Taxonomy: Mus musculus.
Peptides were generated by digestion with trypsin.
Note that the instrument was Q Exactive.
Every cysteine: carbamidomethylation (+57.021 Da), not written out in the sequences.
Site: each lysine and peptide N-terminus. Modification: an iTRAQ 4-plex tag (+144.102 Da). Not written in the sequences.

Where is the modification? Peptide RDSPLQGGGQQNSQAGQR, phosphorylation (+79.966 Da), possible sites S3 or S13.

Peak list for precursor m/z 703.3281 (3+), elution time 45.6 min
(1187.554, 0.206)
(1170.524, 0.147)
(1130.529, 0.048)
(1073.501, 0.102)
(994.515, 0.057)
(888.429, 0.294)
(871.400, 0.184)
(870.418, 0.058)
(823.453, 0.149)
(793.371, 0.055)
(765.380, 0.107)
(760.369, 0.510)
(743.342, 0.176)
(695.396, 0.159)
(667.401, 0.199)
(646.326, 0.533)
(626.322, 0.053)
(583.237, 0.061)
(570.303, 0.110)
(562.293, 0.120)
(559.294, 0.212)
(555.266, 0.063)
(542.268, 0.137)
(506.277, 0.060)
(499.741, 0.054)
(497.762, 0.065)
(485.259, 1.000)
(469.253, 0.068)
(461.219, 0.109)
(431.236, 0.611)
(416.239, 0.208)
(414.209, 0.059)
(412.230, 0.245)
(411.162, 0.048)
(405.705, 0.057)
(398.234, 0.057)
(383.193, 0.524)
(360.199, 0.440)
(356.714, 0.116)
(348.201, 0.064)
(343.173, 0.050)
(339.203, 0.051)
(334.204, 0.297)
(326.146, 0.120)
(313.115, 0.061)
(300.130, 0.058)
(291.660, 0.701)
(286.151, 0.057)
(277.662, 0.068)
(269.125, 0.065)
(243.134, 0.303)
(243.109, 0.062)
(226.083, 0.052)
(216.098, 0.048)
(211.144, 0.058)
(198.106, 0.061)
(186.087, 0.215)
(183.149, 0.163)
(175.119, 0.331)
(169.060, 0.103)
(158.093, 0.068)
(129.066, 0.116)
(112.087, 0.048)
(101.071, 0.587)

The peptide is RDS[+79.9663]PLQGGGQQNSQAGQR; the site is S3. Ion evidence (y6 at 646.326, y7 at 760.369 and y8 at 888.429) fits S3, not S13.

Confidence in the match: secure
Peak labels:
  485.259 b3-H3PO4
  291.660 b4-H3PO4++
  431.236 y4
  101.071 Imm-Q
  646.326 y6
  760.369 y7
  360.199 y3
  175.119 y1
  243.134 b3-H3PO4++
  888.429 y8
  412.230 b6-H3PO4++
  186.087 QG internal
  559.294 y5
  416.239 b2
  1187.554 y12
  871.400 y8-NH3
  743.342 y7-NH3
  183.149 PL-CO internal
  695.396 b5-H3PO4
  823.453 b6-H3PO4
  1170.524 y12-NH3
  542.268 y5-NH3
  129.066 AG internal
  461.219 b6++
  765.380 a5
  1073.501 y10
  469.253 b8-H3PO4++
  158.093 y1-NH3
  497.762 b9-H3PO4++
  348.201 b5-H3PO4++
  243.109 QN internal
  583.237 b3
  414.209 y4-NH3
  211.144 PL internal
  300.130 QGGG internal
  870.418 y8-H2O
  286.151 y2-NH3
  994.515 b9-H3PO4
  793.371 b5
  499.741 y9-H2O++
  339.203 PLQ internal
  343.173 y3-NH3
  216.098 SQ internal
  1130.529 y11
  112.087 Imm-R-NH3